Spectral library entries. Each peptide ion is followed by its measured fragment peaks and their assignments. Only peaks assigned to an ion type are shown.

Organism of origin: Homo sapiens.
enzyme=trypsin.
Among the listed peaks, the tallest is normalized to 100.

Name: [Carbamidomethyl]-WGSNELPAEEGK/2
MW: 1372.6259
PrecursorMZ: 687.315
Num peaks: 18
315.16 4 y3-H2O
444.21 4 y4-H2O
484.20 5 b4-H2O
485.17 4 b4-NH3
502.21 6 b4
533.26 6 y5
612.30 13 y6-H2O
614.21 9 b5-NH3
630.31 100 y6
631.25 28 b5
727.29 7 b6-NH3
743.39 45 y7
744.34 4 b6
872.44 9 y8
986.47 11 y9
1073.51 21 y10
1130.53 40 y11
1170.50 8 b10
Match confidence: 85%